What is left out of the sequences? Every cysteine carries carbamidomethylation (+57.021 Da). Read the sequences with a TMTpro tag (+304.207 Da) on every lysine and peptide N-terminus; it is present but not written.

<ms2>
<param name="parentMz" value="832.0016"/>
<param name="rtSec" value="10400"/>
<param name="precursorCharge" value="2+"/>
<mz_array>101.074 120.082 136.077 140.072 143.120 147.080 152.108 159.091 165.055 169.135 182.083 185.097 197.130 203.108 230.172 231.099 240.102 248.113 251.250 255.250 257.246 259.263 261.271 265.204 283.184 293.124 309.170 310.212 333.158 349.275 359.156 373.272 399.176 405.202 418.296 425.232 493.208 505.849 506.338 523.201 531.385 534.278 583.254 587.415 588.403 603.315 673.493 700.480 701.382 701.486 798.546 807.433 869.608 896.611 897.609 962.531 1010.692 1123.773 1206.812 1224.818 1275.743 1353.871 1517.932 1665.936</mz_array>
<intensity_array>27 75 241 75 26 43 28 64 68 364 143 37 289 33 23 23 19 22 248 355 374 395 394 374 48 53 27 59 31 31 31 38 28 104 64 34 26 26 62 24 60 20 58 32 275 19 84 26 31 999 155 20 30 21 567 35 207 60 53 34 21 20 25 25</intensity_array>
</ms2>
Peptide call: ILGIPVIITEQY - 99%
PTMs: only the fixed ones | Chemical formula: C73[13C]7H132N14[15N]2O21 | Backbone bonds with an ion: 11 of 11 | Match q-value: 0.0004 | Measured neutral mass: 1661.989 Da | Specificity: one end was not made by the enzyme
Ion assignments: 136.08 Y immonium | 169.14 internal-PV-CO | 182.08 y1 | 197.13 internal-PV | 231.10 internal-TE | 310.21 internal-IPV | 359.16 internal-TEQ | 418.30 b1 | 523.20 y4-NH3 | 531.39 b2 | 588.40 b3 | 673.49 a4 | 701.49 b4 | 798.55 b5 | 869.61 a6 | 897.61 b6 | 962.53 y8 | 1010.69 b7 | 1123.77 b8 | 1206.81 b9-H2O | 1224.82 b9 | 1353.87 b10

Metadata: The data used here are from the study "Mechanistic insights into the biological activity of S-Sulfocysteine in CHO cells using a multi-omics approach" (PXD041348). Source species: Cricetulus griseus. Experimental condition: run type: fraction series; strain: CHO-K1 GS; material: cells; extract: tryptic peptides, high pH reversed-phase fraction; fraction: fraction 4. Enzyme: trypsin. Run on timsTOF Pro.